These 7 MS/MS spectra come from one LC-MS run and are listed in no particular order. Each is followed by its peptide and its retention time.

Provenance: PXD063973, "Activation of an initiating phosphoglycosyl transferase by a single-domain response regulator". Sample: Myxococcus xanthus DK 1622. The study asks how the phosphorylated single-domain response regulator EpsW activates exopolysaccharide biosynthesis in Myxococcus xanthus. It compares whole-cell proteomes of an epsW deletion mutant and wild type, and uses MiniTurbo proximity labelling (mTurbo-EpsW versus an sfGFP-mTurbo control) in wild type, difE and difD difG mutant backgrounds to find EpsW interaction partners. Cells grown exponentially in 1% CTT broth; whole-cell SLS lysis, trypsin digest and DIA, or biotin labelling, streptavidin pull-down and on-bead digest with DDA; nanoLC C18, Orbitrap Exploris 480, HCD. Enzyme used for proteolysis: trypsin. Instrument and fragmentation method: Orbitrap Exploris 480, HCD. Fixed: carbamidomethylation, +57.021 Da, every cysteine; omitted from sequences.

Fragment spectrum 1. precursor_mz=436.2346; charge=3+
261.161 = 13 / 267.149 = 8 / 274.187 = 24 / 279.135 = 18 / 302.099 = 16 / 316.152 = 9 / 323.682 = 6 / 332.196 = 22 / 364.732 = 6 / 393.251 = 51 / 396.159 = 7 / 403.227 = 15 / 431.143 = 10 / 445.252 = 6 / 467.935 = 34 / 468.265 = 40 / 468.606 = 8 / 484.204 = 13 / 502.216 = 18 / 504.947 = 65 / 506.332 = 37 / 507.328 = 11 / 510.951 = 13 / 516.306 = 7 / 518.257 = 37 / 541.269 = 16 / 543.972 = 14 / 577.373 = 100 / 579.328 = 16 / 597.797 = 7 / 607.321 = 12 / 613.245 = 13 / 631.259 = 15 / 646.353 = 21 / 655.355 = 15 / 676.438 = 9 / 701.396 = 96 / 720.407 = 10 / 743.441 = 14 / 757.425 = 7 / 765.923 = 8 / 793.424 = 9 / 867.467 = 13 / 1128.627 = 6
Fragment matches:
393.251 y3
506.332 y4
577.373 y5
676.438 y6
316.152 b3
502.216 b5
631.259 b6
484.204 b5-H2O
613.245 b6-H2O
302.099 internal DAD
332.196 internal ALF
431.143 internal DADE
Peptide call: TVDADEVALFVK (high)
Eluted at 29.6 min

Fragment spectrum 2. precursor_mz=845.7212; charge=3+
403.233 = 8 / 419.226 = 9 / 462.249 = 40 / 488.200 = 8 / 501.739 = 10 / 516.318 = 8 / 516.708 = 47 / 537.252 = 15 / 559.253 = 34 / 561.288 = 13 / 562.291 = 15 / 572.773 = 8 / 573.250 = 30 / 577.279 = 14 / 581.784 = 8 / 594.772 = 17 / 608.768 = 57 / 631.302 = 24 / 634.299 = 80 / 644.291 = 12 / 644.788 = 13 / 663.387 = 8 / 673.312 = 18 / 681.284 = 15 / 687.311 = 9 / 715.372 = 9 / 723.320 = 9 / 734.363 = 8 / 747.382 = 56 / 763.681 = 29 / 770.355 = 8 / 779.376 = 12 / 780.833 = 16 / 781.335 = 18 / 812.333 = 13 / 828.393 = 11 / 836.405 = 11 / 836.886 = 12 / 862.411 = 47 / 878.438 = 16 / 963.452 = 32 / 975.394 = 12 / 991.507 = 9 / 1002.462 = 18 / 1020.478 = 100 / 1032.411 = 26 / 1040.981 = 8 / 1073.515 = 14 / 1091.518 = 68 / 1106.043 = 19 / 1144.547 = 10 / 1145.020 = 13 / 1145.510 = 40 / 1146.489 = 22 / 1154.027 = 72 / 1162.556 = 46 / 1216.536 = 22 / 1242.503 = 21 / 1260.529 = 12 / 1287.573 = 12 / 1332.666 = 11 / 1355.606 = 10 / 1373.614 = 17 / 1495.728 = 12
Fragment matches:
462.249 y4
577.279 y5
634.299 y6
747.382 y7
862.411 y8
963.452 y9
1020.478 y10
1091.518 y11
1162.556 y12
581.784 y12^2
1332.666 y14
1495.728 y15
1040.981 y20^2
1154.027 y22^2
1260.529 b11
1373.614 b12
687.311 b12^2
1002.462 y10-H2O
501.739 y10-H2O^2
1073.515 y11-H2O
537.252 y11-H2O^2
1144.547 y12-H2O
572.773 y12-H2O^2
1145.020 y22-H2O^2
1242.503 b11-H2O
1355.606 b12-H2O
681.284 internal PESETH
Peptide call: EVPESETHMYGIAAGTDLGDGVMR (high)
Eluted at 26.5 min

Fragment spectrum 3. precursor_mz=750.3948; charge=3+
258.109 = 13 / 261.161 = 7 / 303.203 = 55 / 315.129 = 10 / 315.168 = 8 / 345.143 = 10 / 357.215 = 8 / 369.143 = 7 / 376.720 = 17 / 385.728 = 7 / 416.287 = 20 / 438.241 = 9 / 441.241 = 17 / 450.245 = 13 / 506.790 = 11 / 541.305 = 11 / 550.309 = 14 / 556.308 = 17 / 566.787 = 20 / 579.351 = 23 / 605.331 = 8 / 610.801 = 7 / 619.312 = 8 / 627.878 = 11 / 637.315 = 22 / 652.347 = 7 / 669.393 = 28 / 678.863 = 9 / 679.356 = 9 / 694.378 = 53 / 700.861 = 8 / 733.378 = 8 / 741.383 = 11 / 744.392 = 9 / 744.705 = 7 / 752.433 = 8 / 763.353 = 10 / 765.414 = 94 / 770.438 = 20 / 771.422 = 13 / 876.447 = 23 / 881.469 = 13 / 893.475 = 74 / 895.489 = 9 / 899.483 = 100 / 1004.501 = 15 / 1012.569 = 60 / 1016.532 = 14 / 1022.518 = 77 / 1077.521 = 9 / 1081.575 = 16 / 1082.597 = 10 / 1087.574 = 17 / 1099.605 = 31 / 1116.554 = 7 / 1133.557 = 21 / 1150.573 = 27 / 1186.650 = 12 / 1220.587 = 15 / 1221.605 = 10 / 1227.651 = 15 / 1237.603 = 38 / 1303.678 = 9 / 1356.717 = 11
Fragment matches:
303.203 y3
416.287 y4
579.351 y5
694.378 y6
765.414 y7
893.475 y8
1022.518 y9
1150.573 y10
1237.603 y11
619.312 y11^2
1004.501 y18^2
357.215 b3
556.308 b5
669.393 b6
770.438 b7
385.728 b7^2
899.483 b8
450.245 b8^2
1012.569 b9
506.790 b9^2
1099.605 b10
550.309 b10^2
1227.651 b11
1356.717 b12
678.863 b12^2
876.447 y8-NH3
438.241 y8-H2O^2
1133.557 y10-NH3
566.787 y10-H2O^2
1220.587 y11-NH3
610.801 y11-NH3^2
752.433 b7-H2O
376.720 b7-H2O^2
881.469 b8-H2O
441.241 b8-H2O^2
1081.575 b10-H2O
541.305 b10-H2O^2
605.331 b11-H2O^2
744.392 precursor-H2O^3
258.109 internal QE
315.129 internal N[Deamidated]AQ
345.143 internal SQE
Peptide call: KLN[Deamidated]AQLTELSQEQADYIGVK (fairly high)
Eluted at 26.9 min

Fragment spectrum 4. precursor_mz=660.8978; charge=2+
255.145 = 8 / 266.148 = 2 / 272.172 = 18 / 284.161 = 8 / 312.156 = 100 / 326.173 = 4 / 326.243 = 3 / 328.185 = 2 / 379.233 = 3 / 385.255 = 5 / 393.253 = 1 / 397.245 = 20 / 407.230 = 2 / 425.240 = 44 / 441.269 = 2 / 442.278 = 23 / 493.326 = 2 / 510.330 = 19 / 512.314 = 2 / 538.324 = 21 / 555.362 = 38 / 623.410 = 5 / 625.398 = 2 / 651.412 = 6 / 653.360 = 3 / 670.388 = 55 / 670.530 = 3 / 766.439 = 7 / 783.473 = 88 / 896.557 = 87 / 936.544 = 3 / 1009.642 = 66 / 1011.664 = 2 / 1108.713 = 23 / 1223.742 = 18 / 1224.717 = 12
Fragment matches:
272.172 y2
385.255 y3
442.278 y4
555.362 y5
670.388 y6
783.473 y7
896.557 y8
1009.642 y9
1108.713 y10
1223.742 y11
312.156 b3
425.240 b4
538.324 b5
651.412 b6
766.439 b7
936.544 b9
255.145 y2-NH3
653.360 y6-NH3
407.230 b4-H2O
284.161 a3
397.245 a4
510.330 a5
623.410 a6
326.243 internal VLL
328.185 internal DVL
441.269 internal DVLL
Peptide call: PDVLLLDLGLPR (high)
Eluted at 43.8 min

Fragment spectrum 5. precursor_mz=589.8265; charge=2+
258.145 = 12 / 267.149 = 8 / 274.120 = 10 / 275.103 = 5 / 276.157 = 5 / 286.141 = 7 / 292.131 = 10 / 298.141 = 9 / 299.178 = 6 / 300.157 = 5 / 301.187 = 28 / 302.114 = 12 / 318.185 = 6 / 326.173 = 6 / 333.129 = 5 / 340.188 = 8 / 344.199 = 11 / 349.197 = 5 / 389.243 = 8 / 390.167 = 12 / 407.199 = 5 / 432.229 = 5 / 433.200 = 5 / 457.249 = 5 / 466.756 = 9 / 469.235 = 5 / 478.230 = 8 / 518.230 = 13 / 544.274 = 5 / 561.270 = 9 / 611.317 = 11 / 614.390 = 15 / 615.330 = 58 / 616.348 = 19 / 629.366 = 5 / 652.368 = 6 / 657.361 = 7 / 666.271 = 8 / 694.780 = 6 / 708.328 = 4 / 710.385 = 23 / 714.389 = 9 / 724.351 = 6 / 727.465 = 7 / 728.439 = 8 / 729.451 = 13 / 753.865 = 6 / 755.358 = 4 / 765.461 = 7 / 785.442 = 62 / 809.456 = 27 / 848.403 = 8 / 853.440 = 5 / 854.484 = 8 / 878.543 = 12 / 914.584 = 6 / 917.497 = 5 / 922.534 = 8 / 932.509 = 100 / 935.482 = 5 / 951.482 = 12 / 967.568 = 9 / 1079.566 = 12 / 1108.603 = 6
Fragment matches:
276.157 y2
389.243 y3
615.330 y5
785.442 y7
932.509 y8
466.756 y8^2
1079.566 y9
258.145 y2-H2O
340.188 internal LPE
Peptide call: VFFGLPEIEK (high)
Eluted at 33.5 min

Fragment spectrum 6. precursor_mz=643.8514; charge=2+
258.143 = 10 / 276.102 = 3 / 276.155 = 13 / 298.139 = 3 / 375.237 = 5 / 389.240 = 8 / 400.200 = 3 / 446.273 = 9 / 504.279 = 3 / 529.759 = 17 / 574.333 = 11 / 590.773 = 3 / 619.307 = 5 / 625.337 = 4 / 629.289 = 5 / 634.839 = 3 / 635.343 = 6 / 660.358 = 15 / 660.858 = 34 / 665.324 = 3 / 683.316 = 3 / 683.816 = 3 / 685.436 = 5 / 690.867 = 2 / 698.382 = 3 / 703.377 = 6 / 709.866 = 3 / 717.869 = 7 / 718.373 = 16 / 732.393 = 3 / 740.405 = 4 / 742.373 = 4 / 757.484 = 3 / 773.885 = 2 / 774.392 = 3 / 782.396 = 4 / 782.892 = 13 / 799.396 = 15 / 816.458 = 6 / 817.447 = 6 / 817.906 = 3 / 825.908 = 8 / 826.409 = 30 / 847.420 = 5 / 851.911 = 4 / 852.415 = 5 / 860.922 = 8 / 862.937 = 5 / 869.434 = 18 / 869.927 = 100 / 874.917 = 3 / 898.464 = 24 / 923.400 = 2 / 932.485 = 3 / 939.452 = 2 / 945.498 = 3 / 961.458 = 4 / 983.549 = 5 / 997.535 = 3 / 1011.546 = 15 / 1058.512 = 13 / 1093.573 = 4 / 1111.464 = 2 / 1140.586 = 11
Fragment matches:
276.155 y2
389.240 y3
757.484 y7
629.289 b5
742.373 b6
799.396 b7
400.200 b7^2
898.464 b8
1011.546 b9
1140.586 b10
258.143 y2-H2O
983.549 y9-H2O
635.343 precursor-NH3^2
Peptide call: REEDVLGVIEK (high)
Eluted at 21.9 min

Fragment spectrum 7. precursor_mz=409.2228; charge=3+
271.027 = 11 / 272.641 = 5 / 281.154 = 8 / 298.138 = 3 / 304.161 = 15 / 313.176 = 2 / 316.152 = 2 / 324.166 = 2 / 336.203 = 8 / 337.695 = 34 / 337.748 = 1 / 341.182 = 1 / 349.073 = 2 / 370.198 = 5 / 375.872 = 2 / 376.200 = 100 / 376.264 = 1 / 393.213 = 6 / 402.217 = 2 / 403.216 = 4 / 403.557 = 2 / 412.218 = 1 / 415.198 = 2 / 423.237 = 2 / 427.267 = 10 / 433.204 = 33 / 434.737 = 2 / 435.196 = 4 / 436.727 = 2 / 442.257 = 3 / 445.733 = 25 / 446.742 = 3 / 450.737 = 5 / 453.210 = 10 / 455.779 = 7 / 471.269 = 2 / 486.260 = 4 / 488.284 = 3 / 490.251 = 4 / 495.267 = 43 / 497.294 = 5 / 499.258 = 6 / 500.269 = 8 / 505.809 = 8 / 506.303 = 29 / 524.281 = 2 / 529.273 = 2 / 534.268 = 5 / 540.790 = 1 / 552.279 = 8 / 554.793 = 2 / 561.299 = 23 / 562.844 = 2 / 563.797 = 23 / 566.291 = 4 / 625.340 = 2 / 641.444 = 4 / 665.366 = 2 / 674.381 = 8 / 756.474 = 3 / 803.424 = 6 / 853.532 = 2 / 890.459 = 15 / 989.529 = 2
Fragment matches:
304.161 y2
433.204 y3
561.299 y4
281.154 y4^2
674.381 y5
337.695 y5^2
803.424 y6
402.217 y6^2
890.459 y7
445.733 y7^2
989.529 y8
495.267 y8^2
563.797 y9^2
376.200 y9^3
336.203 b3
423.237 b4
552.279 b5
665.366 b6
415.198 y3-H2O
272.641 y4-NH3^2
393.213 y6-H2O^2
436.727 y7-H2O^2
486.260 y8-H2O^2
554.793 y9-H2O^2
534.268 b5-H2O
524.281 a5
403.216 precursor-H2O^3
298.138 internal VSE-H2O
316.152 internal VSE
324.166 internal HVS
453.210 internal HVSE
500.269 internal ELKE
Peptide call: VHVSELKEER (high)
Eluted at 8.9 min